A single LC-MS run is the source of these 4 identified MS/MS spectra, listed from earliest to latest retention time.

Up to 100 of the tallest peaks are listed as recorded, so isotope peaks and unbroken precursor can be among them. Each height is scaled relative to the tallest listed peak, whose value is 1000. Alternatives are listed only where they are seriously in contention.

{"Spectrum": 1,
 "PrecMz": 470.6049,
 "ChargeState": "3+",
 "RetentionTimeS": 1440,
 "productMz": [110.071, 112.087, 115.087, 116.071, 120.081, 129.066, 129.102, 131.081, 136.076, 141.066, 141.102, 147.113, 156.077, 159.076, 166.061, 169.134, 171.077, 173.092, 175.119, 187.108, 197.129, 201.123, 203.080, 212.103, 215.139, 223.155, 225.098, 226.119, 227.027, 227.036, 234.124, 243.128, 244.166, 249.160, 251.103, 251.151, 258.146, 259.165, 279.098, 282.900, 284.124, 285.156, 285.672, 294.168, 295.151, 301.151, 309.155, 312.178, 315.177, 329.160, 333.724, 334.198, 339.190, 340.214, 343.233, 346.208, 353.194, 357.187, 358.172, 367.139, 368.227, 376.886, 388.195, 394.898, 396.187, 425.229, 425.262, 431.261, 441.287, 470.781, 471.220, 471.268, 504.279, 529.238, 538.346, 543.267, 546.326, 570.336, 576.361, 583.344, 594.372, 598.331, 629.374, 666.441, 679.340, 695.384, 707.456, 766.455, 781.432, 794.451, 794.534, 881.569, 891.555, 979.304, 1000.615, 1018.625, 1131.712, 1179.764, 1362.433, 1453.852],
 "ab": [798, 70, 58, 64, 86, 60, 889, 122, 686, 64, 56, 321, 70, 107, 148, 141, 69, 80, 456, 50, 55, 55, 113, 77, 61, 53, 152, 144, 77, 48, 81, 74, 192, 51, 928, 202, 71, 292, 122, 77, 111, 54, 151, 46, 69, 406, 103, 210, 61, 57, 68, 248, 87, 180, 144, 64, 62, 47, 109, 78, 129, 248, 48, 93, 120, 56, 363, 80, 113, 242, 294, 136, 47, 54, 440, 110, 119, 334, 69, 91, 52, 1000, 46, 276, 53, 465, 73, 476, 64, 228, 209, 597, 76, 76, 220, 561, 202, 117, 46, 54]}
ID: DYIHSKKLIHR (99%)
Mods: none; Monoisotopic mass: 1408.7939 Da; Share of listed intensity explained: 38%; Backbone bonds with an ion: 9 of 10; From protein: Interferon-induced, double-stranded RNA-activated protein kinase (EIF2AK2, P19525); Protein positions: 403-413
Assignments: 110.071 imm(H), 112.087 imm(R-NH3), 136.076 imm(Y), 175.119 y1, 251.103 a2, 279.098 b2, 294.168 y2-H2O, 295.151 y2-NH3, 312.178 y2, 333.724 y5^2, 340.214 y8^3, 353.194 HSK internal, 425.262 y3, 441.287 y7^2, 529.238 b4, 538.346 y4, 666.441 y5, 794.534 y6, 881.569 y7, 1000.615 y8-H2O, 1018.625 y8, 1131.712 y9

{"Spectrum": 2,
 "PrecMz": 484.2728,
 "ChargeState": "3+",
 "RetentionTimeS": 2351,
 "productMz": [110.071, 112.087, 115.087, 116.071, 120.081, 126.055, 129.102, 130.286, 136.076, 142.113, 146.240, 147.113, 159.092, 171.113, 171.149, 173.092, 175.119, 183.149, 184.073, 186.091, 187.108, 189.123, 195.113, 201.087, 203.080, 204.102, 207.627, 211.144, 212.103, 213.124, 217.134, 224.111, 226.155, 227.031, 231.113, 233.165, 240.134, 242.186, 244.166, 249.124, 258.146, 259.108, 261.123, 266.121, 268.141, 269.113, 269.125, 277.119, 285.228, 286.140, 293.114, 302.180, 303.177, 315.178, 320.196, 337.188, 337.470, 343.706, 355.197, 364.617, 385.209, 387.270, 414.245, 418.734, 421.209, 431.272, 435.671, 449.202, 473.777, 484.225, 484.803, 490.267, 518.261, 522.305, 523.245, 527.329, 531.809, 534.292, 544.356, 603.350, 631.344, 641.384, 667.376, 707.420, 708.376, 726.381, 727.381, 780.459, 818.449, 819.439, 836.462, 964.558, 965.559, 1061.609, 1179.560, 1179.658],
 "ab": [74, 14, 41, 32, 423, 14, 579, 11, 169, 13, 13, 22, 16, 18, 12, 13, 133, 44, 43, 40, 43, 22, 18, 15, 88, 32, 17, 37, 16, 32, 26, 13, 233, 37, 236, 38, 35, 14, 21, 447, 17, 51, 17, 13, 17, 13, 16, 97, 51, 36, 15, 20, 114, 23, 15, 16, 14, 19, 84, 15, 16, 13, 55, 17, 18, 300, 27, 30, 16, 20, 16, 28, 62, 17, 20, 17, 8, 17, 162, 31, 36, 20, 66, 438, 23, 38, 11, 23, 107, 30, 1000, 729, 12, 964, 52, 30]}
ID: EFLPKEYIKQR (99%)
Mods: none; Monoisotopic mass: 1449.7980 Da; Share of listed intensity explained: 73%; Backbone bonds with an ion: 9 of 10; From protein: Talin-2 (TLN2, Q9Y4G6); Protein positions: 266-276
Assignments: 112.087 imm(R-NH3), 120.081 imm(F), 136.076 imm(Y), 175.119 y1, 183.149 LP-CO internal, 207.627 y3-NH3^2, 211.144 LP internal, 226.155 PK internal, 240.134 KE-H2O internal, 242.186 IK internal, 249.124 a2, 258.146 KE internal, 259.108 b2-H2O, 277.119 b2, 293.114 EY internal, 303.177 y2, 337.188 PKE-H2O internal, 355.197 PKE internal, 414.245 y3-NH3, 418.734 y6^2, 421.209 KEY internal, 431.272 y3, 473.777 y7-H2O^2, 518.261 PKEY internal, 522.305 y8-H2O^2, 527.329 y4-NH3, 534.292 KEYI internal, 544.356 y4, 631.344 PKEYI internal, 707.420 y5, 726.381 b6-H2O, 727.381 b6-H2O iso1, 818.449 y6-H2O, 819.439 y6-NH3, 836.462 y6, 964.558 y7, 965.559 y7 iso1, 1061.609 y8

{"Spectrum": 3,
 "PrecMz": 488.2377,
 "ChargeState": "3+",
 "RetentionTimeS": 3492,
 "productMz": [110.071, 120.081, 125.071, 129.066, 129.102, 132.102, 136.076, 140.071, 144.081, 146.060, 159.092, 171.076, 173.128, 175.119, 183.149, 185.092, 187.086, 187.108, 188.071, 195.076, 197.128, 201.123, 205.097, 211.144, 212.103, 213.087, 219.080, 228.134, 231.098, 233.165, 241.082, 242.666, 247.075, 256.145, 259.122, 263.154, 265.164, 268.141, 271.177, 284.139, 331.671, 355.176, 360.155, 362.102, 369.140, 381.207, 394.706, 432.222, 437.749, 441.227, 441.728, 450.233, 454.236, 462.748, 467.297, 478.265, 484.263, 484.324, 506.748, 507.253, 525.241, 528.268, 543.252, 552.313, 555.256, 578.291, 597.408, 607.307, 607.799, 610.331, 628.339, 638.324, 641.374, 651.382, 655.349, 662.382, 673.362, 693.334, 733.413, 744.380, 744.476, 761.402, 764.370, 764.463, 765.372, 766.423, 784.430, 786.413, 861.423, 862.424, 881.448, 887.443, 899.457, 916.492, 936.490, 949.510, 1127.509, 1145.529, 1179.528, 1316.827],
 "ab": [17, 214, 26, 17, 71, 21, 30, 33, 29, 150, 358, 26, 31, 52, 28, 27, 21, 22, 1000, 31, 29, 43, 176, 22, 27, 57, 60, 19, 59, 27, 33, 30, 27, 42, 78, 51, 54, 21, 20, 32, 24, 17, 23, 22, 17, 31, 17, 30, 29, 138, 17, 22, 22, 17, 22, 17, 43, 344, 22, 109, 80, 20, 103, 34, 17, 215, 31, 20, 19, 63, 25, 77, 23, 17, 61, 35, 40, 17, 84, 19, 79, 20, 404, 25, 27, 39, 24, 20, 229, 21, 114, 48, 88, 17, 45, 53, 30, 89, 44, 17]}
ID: EEQRIKDMDLW (99%)
Mods: none; Monoisotopic mass: 1461.6922 Da; Share of listed intensity explained: 23%; Backbone bonds with an ion: 5 of 10; From protein: Eukaryotic translation initiation factor 3 subunit A (EIF3A, Q14152); Protein positions: 715-725
Assignments: 159.092 imm(W), 187.086 y1-H2O, 205.097 y1, 231.098 a2, 241.082 b2-H2O, 362.102 DMD internal, 369.140 b3-H2O, 441.227 b7-H2O^2, 441.728 b7-H2O^2 iso1, 450.233 b7^2, 506.748 b8-H2O^2, 525.241 b4-H2O, 543.252 b4, 638.324 b5-H2O, 766.423 b6-H2O, 784.430 b6, 881.448 b7-H2O, 899.457 b7, 1127.509 b9-H2O, 1145.529 b9

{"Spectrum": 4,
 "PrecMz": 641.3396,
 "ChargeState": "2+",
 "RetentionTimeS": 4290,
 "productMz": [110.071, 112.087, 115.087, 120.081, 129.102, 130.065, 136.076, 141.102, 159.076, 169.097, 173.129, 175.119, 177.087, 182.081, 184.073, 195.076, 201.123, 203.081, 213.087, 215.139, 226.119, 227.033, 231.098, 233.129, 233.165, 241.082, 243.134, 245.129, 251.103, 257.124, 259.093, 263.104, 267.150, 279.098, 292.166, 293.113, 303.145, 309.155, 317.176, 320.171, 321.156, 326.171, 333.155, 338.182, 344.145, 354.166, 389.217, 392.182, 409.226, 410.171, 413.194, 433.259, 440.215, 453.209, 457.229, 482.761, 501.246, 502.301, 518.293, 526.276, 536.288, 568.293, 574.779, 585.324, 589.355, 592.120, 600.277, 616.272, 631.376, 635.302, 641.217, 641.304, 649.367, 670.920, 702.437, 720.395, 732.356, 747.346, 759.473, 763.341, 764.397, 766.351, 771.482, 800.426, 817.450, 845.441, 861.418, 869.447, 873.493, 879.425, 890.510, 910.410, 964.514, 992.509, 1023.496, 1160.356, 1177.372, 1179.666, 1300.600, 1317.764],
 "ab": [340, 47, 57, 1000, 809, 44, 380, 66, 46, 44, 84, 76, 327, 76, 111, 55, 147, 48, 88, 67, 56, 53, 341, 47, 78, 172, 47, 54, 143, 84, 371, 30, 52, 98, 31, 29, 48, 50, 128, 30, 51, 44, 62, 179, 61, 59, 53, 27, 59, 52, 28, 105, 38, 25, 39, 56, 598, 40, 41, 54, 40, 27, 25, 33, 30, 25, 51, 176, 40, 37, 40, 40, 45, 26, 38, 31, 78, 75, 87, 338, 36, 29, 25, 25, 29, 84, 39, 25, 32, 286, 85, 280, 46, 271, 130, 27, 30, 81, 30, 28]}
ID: FPYKIDDILSA (99%)
Mods: none; Monoisotopic mass: 1280.6653 Da; Share of listed intensity explained: 28%; Backbone bonds with an ion: 7 of 10; From protein: Armadillo repeat-containing X-linked protein 1 (ARMCX1, Q9P291); Protein positions: 194-204
Assignments: 120.081 imm(F), 136.076 imm(Y), 159.076 y2-H2O, 177.087 y2, 245.129 b2, 344.145 IDD internal, 389.217 PYK internal, 440.215 b7^2, 457.229 IDDI internal, 502.301 PYKI internal, 536.288 b4, 649.367 b5, 732.356 PYKIDD internal, 764.397 b6, 861.418 b7-H2O, 879.425 b7, 964.514 a8, 992.509 b8

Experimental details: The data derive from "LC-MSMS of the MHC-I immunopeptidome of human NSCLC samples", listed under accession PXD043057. The sample was prepared from Homo sapiens. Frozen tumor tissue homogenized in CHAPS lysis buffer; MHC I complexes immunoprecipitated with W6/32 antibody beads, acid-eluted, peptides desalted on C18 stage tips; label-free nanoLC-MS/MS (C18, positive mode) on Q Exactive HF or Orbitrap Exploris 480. The sample: material: lung tumor tissue; clinical group: non-small cell lung carcinoma; extract: MHC class I immunoprecipitation (W6/32), eluted peptides. Digestion protocol: none (no protease).